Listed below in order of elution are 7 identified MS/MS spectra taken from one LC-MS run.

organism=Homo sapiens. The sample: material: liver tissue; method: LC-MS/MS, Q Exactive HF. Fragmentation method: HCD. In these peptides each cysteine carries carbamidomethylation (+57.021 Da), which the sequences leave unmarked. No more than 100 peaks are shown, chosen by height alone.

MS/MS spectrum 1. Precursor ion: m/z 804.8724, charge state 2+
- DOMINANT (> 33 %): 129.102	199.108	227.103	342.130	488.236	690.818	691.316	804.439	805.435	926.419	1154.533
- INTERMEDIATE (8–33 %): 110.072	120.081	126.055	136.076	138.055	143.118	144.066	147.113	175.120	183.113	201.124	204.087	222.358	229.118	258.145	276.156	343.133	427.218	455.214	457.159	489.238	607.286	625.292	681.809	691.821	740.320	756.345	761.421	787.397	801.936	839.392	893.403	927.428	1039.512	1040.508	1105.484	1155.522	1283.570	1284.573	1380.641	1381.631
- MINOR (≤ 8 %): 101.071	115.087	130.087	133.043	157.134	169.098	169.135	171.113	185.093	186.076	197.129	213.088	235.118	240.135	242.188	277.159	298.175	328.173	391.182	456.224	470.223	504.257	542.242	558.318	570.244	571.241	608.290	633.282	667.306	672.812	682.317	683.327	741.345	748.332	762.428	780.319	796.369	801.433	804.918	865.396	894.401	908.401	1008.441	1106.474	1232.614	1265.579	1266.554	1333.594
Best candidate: LDPEDISVDHPDEK
P(correct): 99%
Fragment assignments: 110.07 immonium H | 129.10 y1-H2O | 130.09 y1-NH3 | 147.11 y1 | 185.09 DP-CO internal | 199.11 PE-CO internal | 201.12 a2 | 213.09 DP internal | 227.10 PE internal | 229.12 b2 | 235.12 HP internal | 258.15 y2-H2O | 276.16 y2 | 277.16 y2 M+1 | 298.18 a3 | 342.13 DPE internal | 343.13 DPE internal M+1 | 391.18 y3 | 427.22 a4 | 455.21 b4 | 457.16 DPED internal | 470.22 y4-H2O | 488.24 y4 | 489.24 y4 M+1 | 542.24 a5 | 570.24 b5 | 607.29 y5-H2O | 608.29 y5-H2O M+1 | 625.29 y5 | 633.28 y11-H2O^2 | 667.31 b12^2 | 681.81 y12-H2O^2 | 682.32 y12-H2O^2 M+1 | 683.33 b6 | 690.82 y12^2 | 691.32 y12^2 M+1 | 691.82 y12^2 M+2 | 740.32 y6 | 748.33 y13^2 | 796.37 p-NH3^2 | 839.39 y7 | 908.40 y8-H2O | 926.42 y8 | 927.43 y8 M+1 | 1039.51 y9 | 1040.51 y9 M+1 | 1154.53 y10 | 1265.58 y11-H2O | 1266.55 y11-NH3 | 1283.57 y11 | 1284.57 y11 M+1 | 1333.59 b12 | 1380.64 y12

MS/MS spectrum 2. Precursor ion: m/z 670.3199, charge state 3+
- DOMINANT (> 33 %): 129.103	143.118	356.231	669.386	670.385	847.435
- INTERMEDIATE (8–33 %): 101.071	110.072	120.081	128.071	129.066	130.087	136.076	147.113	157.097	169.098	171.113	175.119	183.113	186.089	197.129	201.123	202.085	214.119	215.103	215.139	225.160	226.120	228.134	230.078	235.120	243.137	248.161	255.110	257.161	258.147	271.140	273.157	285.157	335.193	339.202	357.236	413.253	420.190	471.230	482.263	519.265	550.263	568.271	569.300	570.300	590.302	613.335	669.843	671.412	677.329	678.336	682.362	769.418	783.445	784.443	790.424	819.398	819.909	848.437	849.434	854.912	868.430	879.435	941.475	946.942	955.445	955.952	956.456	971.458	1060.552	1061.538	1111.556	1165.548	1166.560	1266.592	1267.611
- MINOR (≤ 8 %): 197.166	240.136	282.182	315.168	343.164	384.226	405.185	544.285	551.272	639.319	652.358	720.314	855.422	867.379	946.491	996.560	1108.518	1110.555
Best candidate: VGGSAGNSLTGHNNNFFSTK
P(correct): 99%
Fragment assignments: 110.07 immonium H | 120.08 immonium F | 129.10 a2 | 130.09 y1-NH3 | 147.11 y1 | 157.10 b2 | 202.09 GGS internal | 214.12 b3 | 248.16 y2 | 315.17 y5^2 | 335.19 y3 | 482.26 y4 | 819.40 y15^2 | 854.91 y16^2 | 946.94 y19-NH3^2 | 955.45 y19^2 | 955.95 y19^2 M+1 | 956.46 y19^2 M+2 | 971.46 y8 | 1108.52 y9 | 1165.55 y10 | 1166.56 y10 M+1 | 1266.59 b14

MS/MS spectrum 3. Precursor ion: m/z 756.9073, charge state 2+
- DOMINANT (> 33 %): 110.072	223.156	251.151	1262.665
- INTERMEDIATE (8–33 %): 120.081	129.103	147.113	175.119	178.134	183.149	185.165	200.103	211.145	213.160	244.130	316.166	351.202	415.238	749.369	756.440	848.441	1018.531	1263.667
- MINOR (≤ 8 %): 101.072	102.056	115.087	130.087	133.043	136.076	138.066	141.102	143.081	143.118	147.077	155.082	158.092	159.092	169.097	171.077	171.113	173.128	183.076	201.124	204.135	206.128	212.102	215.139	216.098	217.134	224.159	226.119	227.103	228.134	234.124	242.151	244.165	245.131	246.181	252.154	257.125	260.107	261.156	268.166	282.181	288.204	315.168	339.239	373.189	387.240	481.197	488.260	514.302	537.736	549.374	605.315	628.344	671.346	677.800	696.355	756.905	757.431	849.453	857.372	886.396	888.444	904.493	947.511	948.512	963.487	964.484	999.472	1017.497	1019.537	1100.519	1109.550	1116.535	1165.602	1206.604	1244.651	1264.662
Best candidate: HLPFAVVGSTEEVK
P(correct): 99%
Fragment assignments: 102.06 immonium E | 110.07 immonium H | 120.08 immonium F | 129.10 y1-H2O | 130.09 y1-NH3 | 143.12 AV-CO internal | 147.11 y1 | 171.11 AV internal | 183.15 LP-CO internal | 211.15 LP internal | 223.16 a2 | 224.16 a2 M+1 | 226.12 VGS-H2O internal | 244.13 VGS internal | 245.13 VGS internal M+1 | 246.18 y2 | 251.15 b2 | 252.15 b2 M+1 | 316.17 PFA internal | 415.24 PFAV internal | 514.30 PFAVV internal | 605.32 y5 | 749.37 y7 | 756.91 p^2 | 848.44 y8 | 947.51 y9 | 948.51 y9 M+1 | 1165.60 y11 | 1244.65 y12-H2O | 1262.67 y12 | 1263.67 y12 M+1 | 1264.66 y12 M+2

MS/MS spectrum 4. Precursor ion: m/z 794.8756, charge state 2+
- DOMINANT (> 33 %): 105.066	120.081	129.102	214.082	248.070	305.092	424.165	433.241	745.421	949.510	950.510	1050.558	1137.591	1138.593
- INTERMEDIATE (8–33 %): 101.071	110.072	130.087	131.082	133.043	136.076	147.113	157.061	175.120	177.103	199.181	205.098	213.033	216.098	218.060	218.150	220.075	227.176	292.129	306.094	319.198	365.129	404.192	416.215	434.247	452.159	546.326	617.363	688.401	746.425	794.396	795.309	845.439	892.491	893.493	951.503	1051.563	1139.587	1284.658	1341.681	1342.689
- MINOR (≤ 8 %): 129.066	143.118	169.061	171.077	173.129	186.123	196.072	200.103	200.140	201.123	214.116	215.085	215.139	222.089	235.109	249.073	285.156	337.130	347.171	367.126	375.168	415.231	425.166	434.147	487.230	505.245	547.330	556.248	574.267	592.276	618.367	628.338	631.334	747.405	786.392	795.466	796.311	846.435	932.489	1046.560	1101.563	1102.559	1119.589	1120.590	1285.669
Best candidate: SCGFSTGFGAAINTAK
P(correct): 99%
Fragment assignments: 101.07 GA-CO internal | 120.08 immonium F | 129.07 GA internal | 129.10 y1-H2O | 130.09 y1-NH3 | 133.04 immonium C(cam) | 147.11 y1 | 177.10 GF-CO internal | 200.10 GAA internal | 200.14 y2-H2O | 201.12 y2-NH3 | 205.10 GF internal | 216.10 NT internal | 218.06 CG internal | 218.15 y2 | 220.08 a2 | 235.11 FS internal | 248.07 b2 | 249.07 b2 M+1 | 292.13 GFS internal | 305.09 b3 | 306.09 b3 M+1 | 319.20 y3 | 347.17 FGAA internal | 365.13 CGF internal | 415.23 y4-H2O | 416.22 y4-NH3 | 424.17 a4 | 425.17 a4 M+1 | 433.24 y4 | 434.15 b4-H2O | 434.25 y4 M+1 | 452.16 b4 | 546.33 y5 | 547.33 y5 M+1 | 617.36 y6 | 618.37 y6 M+1 | 688.40 y7 | 745.42 y8 | 746.43 y8 M+1 | 892.49 y9 | 893.49 y9 M+1 | 932.49 y10-NH3 | 949.51 y10 | 950.51 y10 M+1 | 1050.56 y11 | 1051.56 y11 M+1 | 1119.59 y12-H2O | 1120.59 y12-H2O M+1 | 1137.59 y12 | 1138.59 y12 M+1 | 1139.59 y12 M+2 | 1284.66 y13 | 1285.67 y13 M+1 | 1341.68 y14 | 1342.69 y14 M+1

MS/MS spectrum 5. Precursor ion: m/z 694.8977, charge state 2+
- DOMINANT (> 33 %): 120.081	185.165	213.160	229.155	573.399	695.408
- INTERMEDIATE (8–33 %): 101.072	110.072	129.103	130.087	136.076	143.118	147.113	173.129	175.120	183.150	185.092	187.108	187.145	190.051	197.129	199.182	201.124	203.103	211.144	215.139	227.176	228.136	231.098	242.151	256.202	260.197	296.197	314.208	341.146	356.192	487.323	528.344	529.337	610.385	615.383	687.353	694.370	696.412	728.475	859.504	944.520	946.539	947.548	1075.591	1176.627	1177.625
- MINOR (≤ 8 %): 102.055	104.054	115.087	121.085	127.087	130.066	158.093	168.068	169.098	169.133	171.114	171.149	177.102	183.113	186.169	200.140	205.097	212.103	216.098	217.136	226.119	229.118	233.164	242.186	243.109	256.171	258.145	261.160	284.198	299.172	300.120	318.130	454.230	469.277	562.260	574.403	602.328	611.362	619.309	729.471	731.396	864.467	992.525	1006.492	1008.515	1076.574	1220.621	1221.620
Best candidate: VLTESMIQNLIK
P(correct): 99%
Fragment assignments: 101.07 immonium Q | 102.06 immonium E | 104.05 immonium M | 129.10 y1-H2O | 130.09 y1-NH3 | 147.11 y1 | 185.17 a2 | 186.17 a2 M+1 | 213.16 b2 | 242.19 y2-H2O | 260.20 y2 | 296.20 b3-H2O | 300.12 TES-H2O internal | 314.21 b3 | 318.13 TES internal | 356.19 IQN internal | 469.28 IQNL internal | 487.32 y4 | 615.38 y5 | 728.48 y6 | 859.50 y7 | 946.54 y8 | 947.55 y8 M+1 | 1075.59 y9 | 1176.63 y10 | 1177.63 y10 M+1

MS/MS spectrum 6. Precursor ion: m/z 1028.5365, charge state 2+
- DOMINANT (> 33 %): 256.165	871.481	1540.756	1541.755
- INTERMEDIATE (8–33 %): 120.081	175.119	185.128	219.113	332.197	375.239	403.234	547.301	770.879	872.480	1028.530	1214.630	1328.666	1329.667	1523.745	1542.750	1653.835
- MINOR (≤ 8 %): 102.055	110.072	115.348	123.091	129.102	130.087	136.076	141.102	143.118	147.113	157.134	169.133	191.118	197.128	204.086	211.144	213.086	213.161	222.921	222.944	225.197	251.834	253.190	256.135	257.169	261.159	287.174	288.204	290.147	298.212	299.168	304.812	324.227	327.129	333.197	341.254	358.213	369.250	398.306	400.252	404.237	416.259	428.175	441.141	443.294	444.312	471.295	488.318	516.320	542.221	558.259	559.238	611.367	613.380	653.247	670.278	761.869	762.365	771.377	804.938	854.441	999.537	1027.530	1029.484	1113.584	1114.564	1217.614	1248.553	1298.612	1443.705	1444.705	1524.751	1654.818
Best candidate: ALAFLPDNTNQPNIMQLR
P(correct): 99%
Fragment assignments: 120.08 immonium F | 157.13 a2 | 175.12 y1 | 185.13 b2 | 191.12 AF-CO internal | 211.14 LP internal | 213.09 PD internal | 219.11 AF internal | 256.17 b3 | 257.17 b3 M+1 | 261.16 FL internal | 288.20 y2 | 327.13 PDN internal | 332.20 LAF internal | 333.20 LAF internal M+1 | 358.21 FLP internal | 375.24 a4 | 403.23 b4 | 404.24 b4 M+1 | 416.26 y3 | 428.18 PDNT internal | 516.32 b5 | 542.22 PDNTN internal | 547.30 y4 | 670.28 PDNTNQ internal | 761.87 y13-H2O^2 | 762.37 y13-NH3^2 | 770.88 y13^2 | 771.38 y13^2 M+1 | 871.48 y7 | 872.48 y7 M+1 | 999.54 y8 | 1028.53 p^2 | 1113.58 y9 | 1214.63 y10 | 1328.67 y11 | 1329.67 y11 M+1 | 1443.71 y12 | 1444.71 y12 M+1 | 1540.76 y13 | 1541.76 y13 M+1 | 1542.75 y13 M+2 | 1653.84 y14

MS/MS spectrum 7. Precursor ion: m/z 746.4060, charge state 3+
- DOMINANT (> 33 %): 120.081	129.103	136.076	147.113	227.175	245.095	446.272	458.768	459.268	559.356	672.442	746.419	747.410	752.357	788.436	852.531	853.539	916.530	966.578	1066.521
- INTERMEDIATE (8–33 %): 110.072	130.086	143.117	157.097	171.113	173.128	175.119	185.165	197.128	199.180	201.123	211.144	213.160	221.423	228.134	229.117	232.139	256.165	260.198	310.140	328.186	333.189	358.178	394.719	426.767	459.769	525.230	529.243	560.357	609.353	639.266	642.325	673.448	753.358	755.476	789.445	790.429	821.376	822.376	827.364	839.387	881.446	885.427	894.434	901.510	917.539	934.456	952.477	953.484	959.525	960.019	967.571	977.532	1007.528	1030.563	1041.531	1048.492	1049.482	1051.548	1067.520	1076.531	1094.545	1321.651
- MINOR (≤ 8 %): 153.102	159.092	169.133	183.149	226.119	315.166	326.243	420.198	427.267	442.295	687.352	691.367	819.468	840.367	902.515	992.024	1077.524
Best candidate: VGVPPDSQNLSINPM[+15.9949]LLLTGR
P(correct): 99%
Fragment assignments: 129.10 a2 | 157.10 b2 | 175.12 y1 | 232.14 y2 | 256.17 b3 | 310.14 PPD internal | 315.17 NLS internal | 333.19 y3 | 358.18 PM[+15.9949]L internal | 426.77 y8-CH4SO^2 | 427.27 y8-CH4SO^2 M+1 | 446.27 y4 | 458.77 y8^2 | 459.27 y8^2 M+1 | 459.77 y8^2 M+2 | 525.23 PPDSQ internal | 559.36 y5 | 560.36 y5 M+1 | 672.44 y6 | 673.45 y6 M+1 | 755.48 y7-CH4SO | 819.47 y7 | 852.53 y8-CH4SO | 853.54 y8-CH4SO M+1 | 894.43 b9 | 916.53 y8 | 917.54 y8 M+1 | 966.58 y9-CH4SO | 1007.53 b10 | 1030.56 y9 | 1076.53 b11-H2O | 1094.55 b11 | 1321.65 b13